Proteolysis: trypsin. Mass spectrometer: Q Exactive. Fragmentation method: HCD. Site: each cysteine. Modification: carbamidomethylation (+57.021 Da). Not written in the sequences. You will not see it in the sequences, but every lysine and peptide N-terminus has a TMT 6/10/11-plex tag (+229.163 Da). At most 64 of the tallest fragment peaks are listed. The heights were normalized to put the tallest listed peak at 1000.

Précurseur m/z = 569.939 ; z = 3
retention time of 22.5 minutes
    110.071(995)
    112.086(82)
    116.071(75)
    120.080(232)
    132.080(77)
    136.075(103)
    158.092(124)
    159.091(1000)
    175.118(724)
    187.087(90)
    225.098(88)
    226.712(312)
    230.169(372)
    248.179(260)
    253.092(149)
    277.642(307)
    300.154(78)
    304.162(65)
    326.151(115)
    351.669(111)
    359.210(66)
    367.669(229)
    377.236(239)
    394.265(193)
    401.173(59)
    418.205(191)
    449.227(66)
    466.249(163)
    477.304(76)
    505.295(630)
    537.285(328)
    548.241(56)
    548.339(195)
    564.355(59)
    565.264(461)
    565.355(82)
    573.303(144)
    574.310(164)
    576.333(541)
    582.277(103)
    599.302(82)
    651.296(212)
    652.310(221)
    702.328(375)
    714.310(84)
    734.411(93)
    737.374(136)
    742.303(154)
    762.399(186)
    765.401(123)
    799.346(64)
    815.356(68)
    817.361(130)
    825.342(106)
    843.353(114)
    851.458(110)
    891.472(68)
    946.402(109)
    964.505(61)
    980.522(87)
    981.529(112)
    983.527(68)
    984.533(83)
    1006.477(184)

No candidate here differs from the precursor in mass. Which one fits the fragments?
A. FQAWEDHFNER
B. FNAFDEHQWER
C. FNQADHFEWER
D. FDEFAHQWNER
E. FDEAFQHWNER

A
Compare the matched b and y ions: 14 for A, 3 for B, 3 for C, 4 for D and 4 for E.

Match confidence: almost certain
Identified fragments: 159.091 = W immonium, 110.071 = H immonium, 175.118 = y1, 505.295 = b2, 576.333 = b3, 565.264 = y4, 702.328 = y5, 230.169 = cleaved tag, 377.236 = b1, 120.080 = F immonium, 548.339 = a3, 418.205 = y3, 762.399 = b4, 1006.477 = b6, 253.092 = DH internal, 817.361 = y6, 158.092 = y1-NH3, 351.669 = y5(2+), 946.402 = y7, 734.411 = a4, 225.098 = DH-CO internal, 112.086 = R-NH3 immonium, 477.304 = a2, 891.472 = b5, 304.162 = y2, 799.346 = y6-H2O, 401.173 = y3-NH3, 548.241 = y4-NH3